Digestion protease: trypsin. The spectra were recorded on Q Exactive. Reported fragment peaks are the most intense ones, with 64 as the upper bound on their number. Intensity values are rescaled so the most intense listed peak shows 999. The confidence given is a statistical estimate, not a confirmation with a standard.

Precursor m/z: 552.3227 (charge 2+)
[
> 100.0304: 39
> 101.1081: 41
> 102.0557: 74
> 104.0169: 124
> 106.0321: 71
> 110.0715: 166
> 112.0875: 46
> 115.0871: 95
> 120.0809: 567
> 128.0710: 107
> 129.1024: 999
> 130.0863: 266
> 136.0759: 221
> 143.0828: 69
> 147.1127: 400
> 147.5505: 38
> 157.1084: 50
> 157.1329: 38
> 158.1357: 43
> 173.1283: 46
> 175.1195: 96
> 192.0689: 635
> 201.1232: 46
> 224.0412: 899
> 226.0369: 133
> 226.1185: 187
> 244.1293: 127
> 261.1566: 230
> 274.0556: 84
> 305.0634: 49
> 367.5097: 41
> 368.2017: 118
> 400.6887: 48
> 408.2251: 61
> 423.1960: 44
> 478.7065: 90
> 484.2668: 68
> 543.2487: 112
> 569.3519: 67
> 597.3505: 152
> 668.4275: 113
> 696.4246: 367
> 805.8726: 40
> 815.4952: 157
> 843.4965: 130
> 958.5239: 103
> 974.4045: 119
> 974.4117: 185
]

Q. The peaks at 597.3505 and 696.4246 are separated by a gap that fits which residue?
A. Gap 99.0741: valine (V), residue mass 99.0684.

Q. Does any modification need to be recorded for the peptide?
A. No reportable modification.

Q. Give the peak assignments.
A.
- y1 +K, 147.1127
- y2 +N, 261.1566
- y3 +F, 408.2251
- b4, 484.2668
- b5 +L, 597.3505
- b6 +V, 696.4246
- b7 +F, 843.4965
- y1-H2O, 129.1024
- y1-NH3, 130.0863
- y2-NH3, 244.1293
- a6, 668.4275
- a7, 815.4952
- Imm-K, 101.1081
- Imm-R-NH3, 112.0875
- Imm-F, 120.0809

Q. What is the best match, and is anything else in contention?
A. RPVMLVFNK
Conf.: 99%
Close rivals: none found